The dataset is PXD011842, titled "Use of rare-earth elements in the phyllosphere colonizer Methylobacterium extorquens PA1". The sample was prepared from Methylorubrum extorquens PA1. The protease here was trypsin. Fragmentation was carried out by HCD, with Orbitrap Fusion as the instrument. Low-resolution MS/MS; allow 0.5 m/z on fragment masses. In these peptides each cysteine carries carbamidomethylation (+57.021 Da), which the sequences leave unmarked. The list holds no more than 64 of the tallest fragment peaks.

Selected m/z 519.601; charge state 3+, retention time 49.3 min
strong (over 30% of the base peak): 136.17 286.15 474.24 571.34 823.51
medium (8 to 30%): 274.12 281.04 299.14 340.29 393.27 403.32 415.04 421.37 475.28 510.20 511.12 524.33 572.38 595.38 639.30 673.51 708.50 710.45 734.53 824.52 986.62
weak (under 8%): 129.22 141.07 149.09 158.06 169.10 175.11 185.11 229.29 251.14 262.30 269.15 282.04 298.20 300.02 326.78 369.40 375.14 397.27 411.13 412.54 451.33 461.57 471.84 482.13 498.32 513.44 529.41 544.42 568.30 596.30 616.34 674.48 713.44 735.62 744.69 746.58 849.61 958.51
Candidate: IAAHMALDYPAEVR
Chance of being right: 0.99
Mods: none | Bond coverage: 11 of 13 | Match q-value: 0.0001 | Precursor neutral mass: 1555.781 Da | Order taken from the database: I1-A2, A3-H4
Ion assignments:
136.17	imm Y
175.11	y1
185.11	b2
274.12	y2
286.15	y5(2+)
298.20	b6(2+)
393.27	b4
403.32	y3
474.24	y4
475.28	y4 M+1
524.33	b5
571.34	y5
572.38	y5 M+1
595.38	b6
596.30	b6 M+1
708.50	b7
734.53	y6
735.62	y6 M+1
823.51	b8
824.52	b8 M+1
849.61	y7
986.62	b9